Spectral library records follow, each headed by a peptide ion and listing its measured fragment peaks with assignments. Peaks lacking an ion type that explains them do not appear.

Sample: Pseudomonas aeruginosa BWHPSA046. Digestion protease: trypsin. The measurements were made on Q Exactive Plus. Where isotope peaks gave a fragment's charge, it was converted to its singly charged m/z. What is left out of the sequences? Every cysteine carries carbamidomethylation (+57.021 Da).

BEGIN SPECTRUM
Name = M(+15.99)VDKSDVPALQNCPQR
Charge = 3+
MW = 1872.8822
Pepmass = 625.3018
|M/Z|RA|annotation|
|---:|---:|---:|
|133.043|3|immonium C(cam)|
|141.103|5|PA-CO internal|
|158.093|6|y_1-NH3+|
|169.097|32|PA internal|
|175.118|26|y_1+|
|219.117|16|a_2+|
|242.149|6|LQ internal|
|243.109|6|QN internal|
|247.110|6|b_2+|
|282.182|6|PAL internal|
|383.202|10|y_3-NH3+|
|400.229|47|y_3+|
|444.711|15|b_8++|
|480.227|4|b_9++|
|560.264|31|y_4+|
|657.274|5|y_5-NH3+|
|674.302|100|y_5+|
|692.291|20|b_6+|
|727.359|11|b_7-CH4SO+|
|763.362|11|a_7+|
|785.340|31|y_6-NH3+|
|791.361|54|b_7+|
|802.362|92|y_6+|
|898.420|7|y_7-NH3+|
|915.450|46|y_7+|
|959.447|49|b_9+|
|986.486|27|y_8+|
|1072.540|10|b_10+|
|1083.536|38|y_9+|
END SPECTRUM
Est. probability: 99%

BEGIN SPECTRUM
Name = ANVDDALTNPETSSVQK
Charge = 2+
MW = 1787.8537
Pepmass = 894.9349
|M/Z|RA|annotation|
|---:|---:|---:|
|129.102|3|y_1-H2O+|
|130.086|4|y_1-NH3+|
|169.060|4|b_2-NH3+|
|186.087|42|b_2+|
|212.103|5|NP internal|
|257.161|5|a_3+|
|275.173|4|y_2+|
|285.155|10|b_3+|
|383.157|6|b_4-NH3+|
|400.183|6|b_4+|
|461.270|8|y_4+|
|548.303|10|y_5+|
|558.251|6|a_6+|
|569.224|4|b_6-NH3+|
|586.246|8|b_6+|
|649.350|11|y_6+|
|682.305|4|b_7-NH3+|
|699.329|8|b_7+|
|778.399|5|y_7+|
|875.444|100|y_8+|
|989.484|44|y_9+|
|1090.537|81|y_10+|
|1203.616|49|y_11+|
|1274.661|16|y_12+|
|1389.671|6|y_13+|
END SPECTRUM
Est. probability: 99%

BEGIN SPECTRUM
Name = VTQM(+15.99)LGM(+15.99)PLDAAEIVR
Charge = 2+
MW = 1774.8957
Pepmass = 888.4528
|M/Z|RA|annotation|
|---:|---:|---:|
|175.119|14|y_1+|
|183.113|2|b_2-H2O+|
|201.124|4|b_2+|
|276.101|2|QM(+15.99) internal|
|311.172|11|b_3-H2O+|
|329.184|5|b_3+|
|387.269|3|y_3+|
|476.219|10|b_4+|
|658.389|15|y_6+|
|773.415|10|y_7+|
|983.552|100|y_9+|
|1123.611|36|y_11-CH4SO+|
|1130.599|6|y_10+|
|1187.599|33|y_11+|
|1236.690|7|y_12-CH4SO+|
END SPECTRUM
Est. probability: 99%